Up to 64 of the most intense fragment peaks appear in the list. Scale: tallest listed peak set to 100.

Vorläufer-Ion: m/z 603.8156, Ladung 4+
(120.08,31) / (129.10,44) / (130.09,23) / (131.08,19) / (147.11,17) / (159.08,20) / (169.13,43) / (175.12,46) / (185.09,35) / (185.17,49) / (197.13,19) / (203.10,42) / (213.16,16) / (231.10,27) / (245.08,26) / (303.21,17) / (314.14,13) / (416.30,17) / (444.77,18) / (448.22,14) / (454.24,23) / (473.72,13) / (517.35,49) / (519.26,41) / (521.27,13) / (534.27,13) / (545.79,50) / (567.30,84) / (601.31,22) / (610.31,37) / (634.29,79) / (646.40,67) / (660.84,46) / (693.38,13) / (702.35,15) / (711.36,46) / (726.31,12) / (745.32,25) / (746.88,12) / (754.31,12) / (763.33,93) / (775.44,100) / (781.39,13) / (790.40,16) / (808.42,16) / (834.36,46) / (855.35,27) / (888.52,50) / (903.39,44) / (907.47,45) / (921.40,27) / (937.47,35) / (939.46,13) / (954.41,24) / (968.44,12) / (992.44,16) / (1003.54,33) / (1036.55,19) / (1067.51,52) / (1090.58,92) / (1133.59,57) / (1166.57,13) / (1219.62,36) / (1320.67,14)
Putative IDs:
* VLTVHGSEDEVIPVEDAKEFAK - fairly high
PTMs: none | Formula: C107H170N26O37 | Precursor mass error: +4.7 ppm | Intensity explained: 22% | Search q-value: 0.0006
Peak assignments:
ion	m/z
F immonium	120.08
y(1)-H2O	129.10
y(1)-NH3	130.09
y(1)	147.11
a(2)	185.17
b(2)	213.16
y(10)^2	567.30
y(7)-H2O	790.40
y(7)	808.42
y(8)	937.47
y(9)	1036.55
b(10)	1067.51
y(10)	1133.59
b(11)	1166.57

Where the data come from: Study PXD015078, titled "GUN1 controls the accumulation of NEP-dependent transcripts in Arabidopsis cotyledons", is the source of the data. The sample was prepared from Arabidopsis thaliana. Sample details: strain: Col-0; genotype: wild type; material: seedlings (cotyledons); treatment: lincomycin; time: 6 days after sowing; extract: soluble protein fraction. Proteolytic enzyme: trypsin. Mass spectrometer used: Q Exactive.